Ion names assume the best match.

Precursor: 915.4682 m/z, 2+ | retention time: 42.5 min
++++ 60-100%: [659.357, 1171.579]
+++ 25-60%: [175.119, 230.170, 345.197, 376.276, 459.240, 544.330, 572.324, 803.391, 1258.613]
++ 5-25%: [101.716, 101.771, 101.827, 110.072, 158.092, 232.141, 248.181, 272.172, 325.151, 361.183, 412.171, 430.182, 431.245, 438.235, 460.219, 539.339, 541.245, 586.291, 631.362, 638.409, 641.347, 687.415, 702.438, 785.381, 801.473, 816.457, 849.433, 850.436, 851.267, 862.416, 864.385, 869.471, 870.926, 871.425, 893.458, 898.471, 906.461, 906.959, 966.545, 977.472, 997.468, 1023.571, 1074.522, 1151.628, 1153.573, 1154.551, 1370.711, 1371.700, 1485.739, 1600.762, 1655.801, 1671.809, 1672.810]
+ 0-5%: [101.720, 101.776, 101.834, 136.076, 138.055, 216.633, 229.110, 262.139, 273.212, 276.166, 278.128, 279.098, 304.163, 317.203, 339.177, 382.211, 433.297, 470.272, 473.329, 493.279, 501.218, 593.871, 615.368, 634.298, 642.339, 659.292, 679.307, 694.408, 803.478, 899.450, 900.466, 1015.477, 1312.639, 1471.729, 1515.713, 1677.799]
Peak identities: 175.119 -> y1; 304.163 -> y2; 864.385 -> y7; 977.472 -> y8; 1074.522 -> y9; 1171.579 -> y10; 586.291 -> y10 2+; 1258.613 -> y11; 1371.700 -> y12; 1485.739 -> y13; 345.197 -> b1; 459.240 -> b2; 572.324 -> b3; 659.357 -> b4; 966.545 -> b7; 1023.571 -> b8; 1312.639 -> b10; 1655.801 -> b13; 158.092 -> y1-NH3; 1153.573 -> y10-H2O; 1154.551 -> y10-NH3; 641.347 -> b4-H2O; 317.203 -> a1; 431.245 -> a2; 544.330 -> a3; 631.362 -> a4; 906.461 -> prec-H2O 2+; 906.959 -> prec-NH3 2+; 230.170 -> tag ion
Likeliest peptide: (+229.16)-DNLSPPLGQ(+0.98)C(+57.02)LTER 45%
Observed mass: 1828.922 Da

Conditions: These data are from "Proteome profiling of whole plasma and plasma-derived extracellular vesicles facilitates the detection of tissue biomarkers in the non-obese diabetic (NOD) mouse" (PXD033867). Organism: Mus musculus. Proteolysis: trypsin. Instrument: Q Exactive HF (fragmentation by HCD).